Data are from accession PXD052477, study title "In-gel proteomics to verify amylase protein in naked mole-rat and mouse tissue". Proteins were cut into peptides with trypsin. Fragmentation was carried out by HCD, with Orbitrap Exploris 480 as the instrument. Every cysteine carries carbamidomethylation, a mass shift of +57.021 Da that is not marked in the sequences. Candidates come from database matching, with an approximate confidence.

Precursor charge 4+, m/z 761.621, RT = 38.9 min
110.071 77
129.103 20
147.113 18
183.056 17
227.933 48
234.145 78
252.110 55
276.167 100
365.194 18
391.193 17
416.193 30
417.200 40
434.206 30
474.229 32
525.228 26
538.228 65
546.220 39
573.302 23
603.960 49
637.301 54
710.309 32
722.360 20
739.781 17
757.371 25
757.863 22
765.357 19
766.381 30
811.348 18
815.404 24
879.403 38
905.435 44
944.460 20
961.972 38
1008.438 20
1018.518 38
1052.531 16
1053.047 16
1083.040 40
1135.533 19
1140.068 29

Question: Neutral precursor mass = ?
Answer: 3042.455 Da, the result of (m/z minus 1.00728) times 4.

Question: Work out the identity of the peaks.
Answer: 276.167 [y2 +TR]; 391.193 [y3 +D]; 538.228 [y4 +M(+15.99)]; 637.301 [y5 +V]; 765.357 [y6 +Q]; 879.403 [y7 +N]; 1008.438 [y8 +E]; 573.302 [y14 3+]; 1052.531 [y17 2+ +EEK]; 252.110 [b2 +HN]; 365.194 [b3 +L]; 525.228 [b4 +C]; 710.309 [b6 +GQ]; 811.348 [b7 +T]; 905.435 [b15 2+]; 603.960 [b15 3+]; 961.972 [b16 2+ +I]; 1018.518 [b17 2+ +L]; 1083.040 [b18 2+ +E]; 722.360 [b18 3+]; 1140.068 [b19 2+ +N]; 474.229 [y4-CH4SO]; 815.404 [y7-CH4SO]; 757.371 [prec-NH3 4+]; 110.071 [immonium H]

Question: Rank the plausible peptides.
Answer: {"HNLCGQTEEEKIRVDILENQVM(+15.99)DTR": "very strong, 99%"}

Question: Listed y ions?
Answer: y2, y3, y4, y5, y6, y7, y8, y14 and y17.

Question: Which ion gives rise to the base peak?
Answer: The signal at m/z 276.167 is annotated y2: the last 2 residues (TR), charge 1+.

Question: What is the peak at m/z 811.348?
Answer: That peak, m/z 811.348, is b7: the first 7 residues (HNLCGQT), charge 1+.

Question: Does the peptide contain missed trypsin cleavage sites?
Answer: It contains 2, located after K11 and R13.